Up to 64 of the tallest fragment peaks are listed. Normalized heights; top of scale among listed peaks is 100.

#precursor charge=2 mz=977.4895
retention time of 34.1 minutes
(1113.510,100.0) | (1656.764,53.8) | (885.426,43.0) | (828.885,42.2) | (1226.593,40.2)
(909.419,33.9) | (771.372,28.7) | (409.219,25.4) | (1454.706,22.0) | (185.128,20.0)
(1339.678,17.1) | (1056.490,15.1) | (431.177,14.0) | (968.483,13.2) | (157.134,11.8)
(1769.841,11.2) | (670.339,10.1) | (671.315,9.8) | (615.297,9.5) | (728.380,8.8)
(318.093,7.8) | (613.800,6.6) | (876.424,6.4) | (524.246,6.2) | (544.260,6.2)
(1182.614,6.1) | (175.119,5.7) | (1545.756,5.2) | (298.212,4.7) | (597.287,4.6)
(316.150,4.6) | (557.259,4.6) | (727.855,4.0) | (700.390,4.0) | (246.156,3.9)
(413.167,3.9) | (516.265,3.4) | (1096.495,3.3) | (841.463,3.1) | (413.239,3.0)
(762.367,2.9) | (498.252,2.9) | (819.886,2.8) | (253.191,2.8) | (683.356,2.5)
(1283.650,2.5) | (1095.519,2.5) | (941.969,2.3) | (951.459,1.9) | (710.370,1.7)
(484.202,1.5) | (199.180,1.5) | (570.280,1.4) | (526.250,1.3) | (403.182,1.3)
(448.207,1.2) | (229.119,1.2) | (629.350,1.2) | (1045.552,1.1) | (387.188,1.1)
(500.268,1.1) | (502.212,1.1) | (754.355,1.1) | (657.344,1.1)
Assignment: ALLN(+0.98)SDLIGFHTFDYAR
Certainty: 0.99
Other contenders: nothing close
Theoretical neutral mass: 1952.9632 Da
Intensity explained: 94%
Bond coverage: 16 of 16
Residues whose order the peaks leave open: none
Identified fragments: y9 = 1113.51, y14 = 1656.76, y15++ = 885.43, y14++ = 828.89, y10 = 1226.59, y7 = 909.42, y13++ = 771.37, y3 = 409.22, y12 = 1454.71, b2 = 185.13, y11 = 1339.68, y8 = 1056.49, int LN(+0.98)SD = 431.18, precursor-H2O++ = 968.48, a2 = 157.13, y15 = 1769.84, y11++ = 670.34, y5 = 671.32, b6 = 615.30, b7 = 728.38, int N(+0.98)SD = 318.09, y10++ = 613.80, y15-H2O++ = 876.42, y4 = 524.25, b11 = 1182.61, y1 = 175.12, b14 = 1545.76, b3 = 298.21, b6-H2O = 597.29, int LN(+0.98)S = 316.15, y9++ = 557.26, y12++ = 727.86, a7 = 700.39, y2 = 246.16, b8 = 841.46, b4 = 413.24, y13-H2O++ = 762.37, y14-H2O++ = 819.89, b12 = 1283.65, y16++ = 941.97, b7-H2O = 710.37, int LN(+0.98) = 229.12, b10 = 1045.55, b5 = 500.27, y6-H2O = 754.36

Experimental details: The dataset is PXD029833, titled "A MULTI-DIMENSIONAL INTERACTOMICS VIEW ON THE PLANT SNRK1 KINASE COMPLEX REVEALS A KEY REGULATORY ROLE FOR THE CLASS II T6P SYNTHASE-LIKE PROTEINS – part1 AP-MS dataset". The sample originates from Arabidopsis thaliana. The proteins underwent trypsin digestion.